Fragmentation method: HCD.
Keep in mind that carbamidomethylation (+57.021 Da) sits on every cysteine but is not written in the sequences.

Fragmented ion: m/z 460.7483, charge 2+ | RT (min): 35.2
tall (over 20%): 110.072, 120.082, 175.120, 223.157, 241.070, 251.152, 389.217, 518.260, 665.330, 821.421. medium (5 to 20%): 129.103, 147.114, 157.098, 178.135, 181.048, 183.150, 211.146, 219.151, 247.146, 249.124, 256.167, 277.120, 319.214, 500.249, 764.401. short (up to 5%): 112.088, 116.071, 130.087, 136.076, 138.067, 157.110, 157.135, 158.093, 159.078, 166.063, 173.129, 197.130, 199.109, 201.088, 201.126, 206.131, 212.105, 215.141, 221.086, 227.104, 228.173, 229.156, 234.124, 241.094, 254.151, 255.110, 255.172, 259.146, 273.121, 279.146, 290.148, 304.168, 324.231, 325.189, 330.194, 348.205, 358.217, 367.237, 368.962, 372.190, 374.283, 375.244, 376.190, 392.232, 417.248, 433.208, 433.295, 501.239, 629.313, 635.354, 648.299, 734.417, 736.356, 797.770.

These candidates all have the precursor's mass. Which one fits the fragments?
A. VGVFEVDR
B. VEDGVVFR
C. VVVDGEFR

A; VGVFEVDR.

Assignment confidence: high, 99%
Peak identities: 175.120 y1, 290.148 y2, 389.217 y3, 518.260 y4, 665.330 y5, 764.401 y6, 821.421 y7, 157.098 b2, 256.167 b3, 157.110 y1-H2O, 158.093 y1-NH3, 273.121 y2-NH3, 372.190 y3-NH3, 500.249 y4-H2O, 501.239 y4-NH3, 648.299 y5-NH3, 129.103 a2, 228.173 a3, 219.151 int(VF-CO), 247.146 int(VF), 249.124 int(FE-CO), 277.120 int(FE), 304.168 int(GVF), 376.190 int(VFE), 433.208 int(GVFE), 112.088 imm R-NH3, 120.082 imm F